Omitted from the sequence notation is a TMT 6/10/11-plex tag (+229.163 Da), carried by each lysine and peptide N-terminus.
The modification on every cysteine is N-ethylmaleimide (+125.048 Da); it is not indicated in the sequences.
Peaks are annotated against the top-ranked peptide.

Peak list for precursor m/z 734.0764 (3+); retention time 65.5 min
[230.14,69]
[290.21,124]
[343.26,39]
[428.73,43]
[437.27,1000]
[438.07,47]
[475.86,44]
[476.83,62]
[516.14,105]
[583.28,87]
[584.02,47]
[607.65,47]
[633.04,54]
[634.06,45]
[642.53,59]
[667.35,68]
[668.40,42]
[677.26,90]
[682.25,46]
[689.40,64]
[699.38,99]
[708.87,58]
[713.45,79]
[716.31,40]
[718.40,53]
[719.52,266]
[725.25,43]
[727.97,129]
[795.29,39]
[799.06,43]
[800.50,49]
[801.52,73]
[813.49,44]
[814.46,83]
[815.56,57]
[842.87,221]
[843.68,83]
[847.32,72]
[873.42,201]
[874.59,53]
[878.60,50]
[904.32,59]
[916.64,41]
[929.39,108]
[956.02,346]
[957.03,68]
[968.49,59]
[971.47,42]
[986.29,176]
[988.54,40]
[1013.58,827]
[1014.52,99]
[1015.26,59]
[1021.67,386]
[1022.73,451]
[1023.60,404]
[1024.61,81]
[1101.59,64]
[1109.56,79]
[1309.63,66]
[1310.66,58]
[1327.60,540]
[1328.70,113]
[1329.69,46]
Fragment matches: 290.21 [y(2) +DR]; 516.14 [y(4) +PE]; 873.42 [y(5) +K]; 437.27 [y(5)++]; 988.54 [y(6) +D]; 1101.59 [y(7) +L]; 929.39 [y(14)++]; 343.26 [b(1) +L]; 713.45 [b(4) +CAA]; 814.46 [b(5) +T]; 986.29 [b(7) +AT]; 1327.60 [b(10) +ILD]; 842.87 [b(11)++ +K]; 956.02 [b(13)++ +PE]; 1013.58 [b(14)++ +D]; 971.47 [y(6)-NH3]; 968.49 [b(7)-H2O]; 1309.63 [b(10)-H2O]; 727.97 [parent-H2O+++]; 874.59 [y(5) isotope]; 1310.66 [b(10)-H2O isotope]; 1328.70 [b(10) isotope]
Top hit: LCAATATILDKPEDR
Posterior probability: 0.99
Modifications: only the fixed ones; Molecular formula: C90[13C]8H164N22[15N]2O30S; Explained intensity: 54%; Organism: Mus musculus; Observed mass: 2199.207 Da; Order not shown by the fragments: C2-A4, A6-T7, P12-E13

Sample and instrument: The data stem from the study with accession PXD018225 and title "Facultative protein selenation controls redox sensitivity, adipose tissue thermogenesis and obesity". The sample derives from Mus musculus. Tissue homogenized with TCEP and iodoacetamide or NEM alkylation, LysC/trypsin digestion, C18 SPE; nanoLC C18 180 min gradient, data-dependent MS/MS on Orbitrap (Fusion/Velos), some experiments with TMT SPS-MS3 quantitation. Digested with trypsin. Peptides were fragmented with CID and the spectra were recorded on LTQ Orbitrap Velos. Low-resolution MS/MS; allow 0.5 m/z on fragment masses.